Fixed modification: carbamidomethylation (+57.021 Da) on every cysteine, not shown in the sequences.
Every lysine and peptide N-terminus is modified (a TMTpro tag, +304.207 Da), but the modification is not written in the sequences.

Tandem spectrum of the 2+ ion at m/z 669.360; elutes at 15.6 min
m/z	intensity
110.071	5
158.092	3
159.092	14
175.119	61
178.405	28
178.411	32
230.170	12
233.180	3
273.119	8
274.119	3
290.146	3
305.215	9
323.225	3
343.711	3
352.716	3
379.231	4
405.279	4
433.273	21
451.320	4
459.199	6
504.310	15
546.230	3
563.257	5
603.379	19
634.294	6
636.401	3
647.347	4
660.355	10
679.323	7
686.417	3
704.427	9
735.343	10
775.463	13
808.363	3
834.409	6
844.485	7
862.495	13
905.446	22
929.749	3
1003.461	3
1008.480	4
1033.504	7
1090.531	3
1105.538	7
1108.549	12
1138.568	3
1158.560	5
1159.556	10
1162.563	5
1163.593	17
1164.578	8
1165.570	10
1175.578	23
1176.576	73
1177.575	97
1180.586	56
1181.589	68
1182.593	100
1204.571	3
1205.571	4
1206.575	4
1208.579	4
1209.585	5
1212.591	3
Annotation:
175.119	y1
290.146	y2
563.257	y4
634.294	y5
735.343	y6
834.409	y7
905.446	y8
433.273	b1
504.310	b2
603.379	b3
704.427	b4
775.463	b5
862.495	b6
1163.593	b8
158.092	y1-NH3
273.119	y2-NH3
459.199	y3-NH3
546.230	y4-NH3
686.417	b4-H2O
844.485	b6-H2O
405.279	a1
660.355	p-H2O(2+)
159.092	imm(W)
305.215	whole tag
Call: QAVTASWDR (0.99)
PTMs: only the fixed ones
Explained intensity: 31%
Cleavages seen: 8 of 8
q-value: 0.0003
From protein: WD repeat-containing protein 37 (WDR37, Q9Y2I8)
Location: 295-303
Measured neutral mass: 1336.705 Da
Stretches of unproven order: none

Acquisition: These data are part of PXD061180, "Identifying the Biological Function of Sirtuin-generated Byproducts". Sample source (organism): Homo sapiens. Sample conditions: strain: HCT116; material: cell lysate; extract: soluble fraction after 48-58 °C heat gradient; multiplexed treatments: water control, O-acetyl-ADP-ribose, ADP-ribose, nicotinamide, NAD, AMP (1 mM each). The digesting enzyme was trypsin. Tandem mass spectra were obtained on Orbitrap Fusion Lumos by means of HCD fragmentation.